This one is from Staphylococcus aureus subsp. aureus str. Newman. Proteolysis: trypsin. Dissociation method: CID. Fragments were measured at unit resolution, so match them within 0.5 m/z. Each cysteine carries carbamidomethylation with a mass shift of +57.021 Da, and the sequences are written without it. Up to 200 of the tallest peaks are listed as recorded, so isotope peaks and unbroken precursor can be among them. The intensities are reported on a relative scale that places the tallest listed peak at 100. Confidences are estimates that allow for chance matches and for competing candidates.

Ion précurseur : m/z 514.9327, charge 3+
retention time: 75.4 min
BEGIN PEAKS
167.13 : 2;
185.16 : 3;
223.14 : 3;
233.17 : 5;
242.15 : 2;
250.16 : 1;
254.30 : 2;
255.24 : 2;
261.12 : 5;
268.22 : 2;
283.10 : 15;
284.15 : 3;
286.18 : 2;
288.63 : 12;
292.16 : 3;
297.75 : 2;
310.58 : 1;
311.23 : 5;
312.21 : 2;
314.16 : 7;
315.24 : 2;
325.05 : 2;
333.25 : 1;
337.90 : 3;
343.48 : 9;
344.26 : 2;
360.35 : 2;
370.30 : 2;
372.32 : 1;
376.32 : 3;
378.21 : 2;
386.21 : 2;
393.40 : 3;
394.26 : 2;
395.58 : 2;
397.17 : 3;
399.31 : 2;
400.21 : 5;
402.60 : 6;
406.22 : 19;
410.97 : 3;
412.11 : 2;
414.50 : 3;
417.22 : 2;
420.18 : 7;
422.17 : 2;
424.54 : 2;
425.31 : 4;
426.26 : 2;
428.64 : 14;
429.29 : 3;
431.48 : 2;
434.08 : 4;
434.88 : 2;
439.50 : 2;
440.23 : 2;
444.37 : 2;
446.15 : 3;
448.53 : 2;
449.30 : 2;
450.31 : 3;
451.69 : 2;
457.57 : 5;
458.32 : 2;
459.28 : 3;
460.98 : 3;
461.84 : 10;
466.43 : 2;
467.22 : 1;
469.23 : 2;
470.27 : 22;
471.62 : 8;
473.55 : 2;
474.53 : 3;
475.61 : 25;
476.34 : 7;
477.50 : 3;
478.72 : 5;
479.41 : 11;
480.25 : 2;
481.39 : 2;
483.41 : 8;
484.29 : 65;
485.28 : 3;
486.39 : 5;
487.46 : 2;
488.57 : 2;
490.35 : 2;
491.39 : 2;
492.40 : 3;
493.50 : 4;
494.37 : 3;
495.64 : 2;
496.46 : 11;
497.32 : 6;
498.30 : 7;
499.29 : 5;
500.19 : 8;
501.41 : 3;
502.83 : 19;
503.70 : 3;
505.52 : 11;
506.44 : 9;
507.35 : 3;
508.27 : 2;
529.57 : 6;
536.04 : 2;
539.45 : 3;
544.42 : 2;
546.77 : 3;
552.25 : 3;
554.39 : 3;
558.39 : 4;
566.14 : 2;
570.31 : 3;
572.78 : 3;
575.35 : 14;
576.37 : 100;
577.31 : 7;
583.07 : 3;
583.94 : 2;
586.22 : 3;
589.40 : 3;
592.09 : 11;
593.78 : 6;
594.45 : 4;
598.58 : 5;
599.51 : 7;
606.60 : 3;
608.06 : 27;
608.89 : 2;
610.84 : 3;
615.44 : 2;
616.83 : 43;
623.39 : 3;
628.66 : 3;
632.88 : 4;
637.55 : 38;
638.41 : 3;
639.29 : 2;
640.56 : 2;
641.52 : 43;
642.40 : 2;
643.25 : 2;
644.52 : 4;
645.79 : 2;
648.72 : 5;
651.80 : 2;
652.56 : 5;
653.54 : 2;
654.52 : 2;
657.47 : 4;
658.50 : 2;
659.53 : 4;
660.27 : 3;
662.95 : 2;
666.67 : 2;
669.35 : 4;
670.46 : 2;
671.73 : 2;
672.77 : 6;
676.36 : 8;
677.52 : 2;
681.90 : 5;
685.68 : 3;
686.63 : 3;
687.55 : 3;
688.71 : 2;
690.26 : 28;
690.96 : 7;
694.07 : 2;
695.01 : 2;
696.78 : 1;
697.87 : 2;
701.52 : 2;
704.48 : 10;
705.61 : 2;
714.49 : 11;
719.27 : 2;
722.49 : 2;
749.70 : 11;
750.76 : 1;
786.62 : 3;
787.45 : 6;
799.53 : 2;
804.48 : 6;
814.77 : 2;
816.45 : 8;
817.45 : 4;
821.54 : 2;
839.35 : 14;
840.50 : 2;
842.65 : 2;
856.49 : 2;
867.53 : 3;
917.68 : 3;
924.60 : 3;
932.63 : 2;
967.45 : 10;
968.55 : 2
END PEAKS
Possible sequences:
1. YFEHVYQPPNLK(+8) 0.99
Molecular formula: C68[13C]6H103N15[15N]2O19
Calculated monoisotopic mass: 1541.7758 Da
Precursor mass error: +0.3 ppm
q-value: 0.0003
Source protein: tRNA-2-methylthio-N(6)-dimethylallyladenosine synthase (miaB, A6QGJ1)
Order not fixed by the main ion series: E3-V5, P9-N10, L11-K12
Ions assigned: y2 (268.22); y4 (479.41); y5 (576.37); y6 (704.48); y7 (867.53); y10^2 (616.83); y11^2 (690.26); b2 (311.23); b5 (676.36); b6 (839.35); b7 (967.45); y10-H2O^2 (608.06); a2 (283.10); y4 iso1 (480.25); b5 iso1 (677.52); y6 iso1 (705.61); b6 iso1 (840.50); b7 iso1 (968.55)